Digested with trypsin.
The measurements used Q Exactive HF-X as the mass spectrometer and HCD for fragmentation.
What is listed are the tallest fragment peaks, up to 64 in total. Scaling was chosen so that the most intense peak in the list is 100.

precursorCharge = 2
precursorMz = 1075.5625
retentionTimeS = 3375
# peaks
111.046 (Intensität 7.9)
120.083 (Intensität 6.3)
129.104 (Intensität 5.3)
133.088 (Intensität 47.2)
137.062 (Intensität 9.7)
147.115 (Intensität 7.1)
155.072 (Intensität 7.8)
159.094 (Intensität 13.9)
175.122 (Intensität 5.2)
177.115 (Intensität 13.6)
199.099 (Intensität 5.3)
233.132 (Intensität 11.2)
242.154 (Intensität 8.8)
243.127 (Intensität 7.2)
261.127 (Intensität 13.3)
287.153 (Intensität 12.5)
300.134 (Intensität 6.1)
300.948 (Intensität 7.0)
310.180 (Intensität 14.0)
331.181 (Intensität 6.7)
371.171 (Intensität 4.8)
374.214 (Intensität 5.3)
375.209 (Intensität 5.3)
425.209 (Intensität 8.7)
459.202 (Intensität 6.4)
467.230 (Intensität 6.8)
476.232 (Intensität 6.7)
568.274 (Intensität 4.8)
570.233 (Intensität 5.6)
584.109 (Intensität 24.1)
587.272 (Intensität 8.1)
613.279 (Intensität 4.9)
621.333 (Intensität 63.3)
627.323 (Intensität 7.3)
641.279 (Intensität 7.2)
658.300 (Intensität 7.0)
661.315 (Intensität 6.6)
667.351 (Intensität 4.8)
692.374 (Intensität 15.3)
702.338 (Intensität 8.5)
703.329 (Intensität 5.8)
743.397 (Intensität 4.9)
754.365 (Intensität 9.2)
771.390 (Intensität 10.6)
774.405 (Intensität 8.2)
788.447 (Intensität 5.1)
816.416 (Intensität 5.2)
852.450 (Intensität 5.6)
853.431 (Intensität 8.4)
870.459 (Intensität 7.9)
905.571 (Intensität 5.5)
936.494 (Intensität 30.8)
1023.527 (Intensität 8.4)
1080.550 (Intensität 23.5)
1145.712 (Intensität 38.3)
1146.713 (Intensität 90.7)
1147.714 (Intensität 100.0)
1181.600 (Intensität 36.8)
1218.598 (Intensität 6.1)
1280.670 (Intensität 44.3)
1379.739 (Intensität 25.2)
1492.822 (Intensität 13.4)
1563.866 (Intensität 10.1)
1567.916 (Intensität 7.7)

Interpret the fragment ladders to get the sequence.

For precursor m/z 1075.5625 and charge 2+: neutral mass 2149.110 Da.

y fragments, read from the C-terminus, starting with one water and one proton (19.018):
y1 147.115: +128.097 = K
y2 310.180: +163.065 = Y
y3 425.209: +115.029 = D
y5 621.333: +196.124 = a gap (could be P + V, in either order)
y6 692.374: +71.041 = A
y8 936.494: +244.120 = a gap (could be F + P, or L/I + M, in either order)
y9 1023.527: +87.033 = S
y10 1080.550: +57.023 = G
y11 1181.600: +101.050 = T
y12 1280.670: +99.070 = V
y13 1379.739: +99.069 = V
y14 1492.822: +113.083 = L/I
y15 1563.866: +71.044 = A
Intact peptide (MH+) less the final y ion: 586.25 = residues left unassigned

The b series is read from the N-terminus and starts from a proton (1.007):
b? 459.202: +458.195 = residues left unassigned
b? 658.300: +199.098 = a gap (could be A + Q, in either order)
b? 771.390: +113.090 = L/I
b? 870.459: +99.069 = V

Between the cleavages of b 459.202 and y 1563.866, by the precursor mass: 128.06 = Q

Together the steps give <gap 458.195>QALVVTGS<gap 244.120>A<gap 196.124>DYK, with each open stretch written as its mass. L = Leu or Ile.

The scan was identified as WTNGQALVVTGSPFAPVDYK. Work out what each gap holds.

WTNG weighs 458.191, for the gap of 458.195.
PF weighs 244.121, for the gap of 244.120.
PV weighs 196.121, for the gap of 196.124.
Calculated mass 2149.084 Da; observed 2149.110 Da.

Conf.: near certain, 99%
Assigned peaks:
147.115,y1 +K
310.180,y2 +Y
425.209,y3 +D
621.333,y5 +PV
692.374,y6 +A
936.494,y8 +PF
1023.527,y9 +S
1080.550,y10 +G
1181.600,y11 +T
1280.670,y12 +V
1379.739,y13 +V
1492.822,y14 +L
1563.866,y15 +A
459.202,b4
658.300,b6 +QA
771.390,b7 +L
870.459,b8 +V
129.104,y1-H2O
570.233,b5-NH3
641.279,b6-NH3
754.365,b7-NH3
852.450,b8-H2O
853.431,b8-NH3
743.397,a7
300.134,int. NGQ
371.171,int. NGQA
627.323,int. PFAPVD
120.083,immonium F
159.094,immonium W